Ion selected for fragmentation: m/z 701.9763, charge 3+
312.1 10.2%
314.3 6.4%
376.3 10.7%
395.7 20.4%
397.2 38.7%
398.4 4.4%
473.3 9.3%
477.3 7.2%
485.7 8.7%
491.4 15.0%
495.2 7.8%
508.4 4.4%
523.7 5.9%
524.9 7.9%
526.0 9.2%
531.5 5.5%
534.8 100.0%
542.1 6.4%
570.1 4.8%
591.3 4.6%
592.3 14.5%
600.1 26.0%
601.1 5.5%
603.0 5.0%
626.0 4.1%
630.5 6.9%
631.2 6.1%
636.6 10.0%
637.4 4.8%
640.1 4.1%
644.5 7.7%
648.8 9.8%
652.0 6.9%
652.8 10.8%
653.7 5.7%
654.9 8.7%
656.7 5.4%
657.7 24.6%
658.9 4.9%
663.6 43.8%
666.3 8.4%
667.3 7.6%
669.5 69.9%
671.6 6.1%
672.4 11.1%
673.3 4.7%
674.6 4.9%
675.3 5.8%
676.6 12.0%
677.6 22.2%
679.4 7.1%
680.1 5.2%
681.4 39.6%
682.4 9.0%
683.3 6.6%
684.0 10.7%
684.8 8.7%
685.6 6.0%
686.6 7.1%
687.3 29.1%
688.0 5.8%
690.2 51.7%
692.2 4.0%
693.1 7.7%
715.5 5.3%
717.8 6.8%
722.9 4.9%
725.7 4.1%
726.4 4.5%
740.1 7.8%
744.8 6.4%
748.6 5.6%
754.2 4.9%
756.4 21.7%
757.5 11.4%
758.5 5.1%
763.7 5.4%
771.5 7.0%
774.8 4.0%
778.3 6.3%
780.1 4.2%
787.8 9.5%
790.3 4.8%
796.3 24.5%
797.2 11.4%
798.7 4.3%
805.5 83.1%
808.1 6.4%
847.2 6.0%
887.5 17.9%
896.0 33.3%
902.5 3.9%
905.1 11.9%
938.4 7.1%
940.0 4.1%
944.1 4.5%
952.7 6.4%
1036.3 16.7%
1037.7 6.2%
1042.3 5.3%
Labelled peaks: y1 +K(+229.16) at 376.3, y2 +D at 491.4, y7(2+) at 534.8, y8(2+) +M at 600.1, y12(2+) at 805.5, y13(2+) +T(+79.97) at 896.0, b3 +(+42.01)-SAL at 314.3, b4 +T(+79.97) at 495.2, b8 at 905.1, b9 +M at 1036.3, y2-H2O at 473.3, b4-H3PO4 at 397.2, b9-H3PO4 at 938.4, y5(2+) or b7(2+) at 395.7, y3 or b5 at 592.3, b11-H2O(2+) or y9-H2O(2+) at 648.8, precursor-H3PO4(3+) at 669.5, b4-H3PO4 isotope at 398.4
Rank 1: (+42.01)-SALT(+79.97)PPTDMPT(+79.97)PTTDK(+229.16)
Match confidence: 0.70
Also possible: (+42.01)-S(+79.97)ALTPPTDMPT(+79.97)PTTDK(+229.16) (0.15); (+42.01)-SALTPPT(+79.97)DMPT(+79.97)PTTDK(+229.16) (0.10)

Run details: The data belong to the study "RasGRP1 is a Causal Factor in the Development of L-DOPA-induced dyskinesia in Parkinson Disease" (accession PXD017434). The sample was obtained from Mus musculus. Recorded for this sample: material: striatum; treatment: L-DOPA; extract: phosphopeptide enrichment (Fe-NTA). The sample was digested using trypsin. Measured on Orbitrap Fusion (CID). Fragment m/z values are accurate only to about 0.5.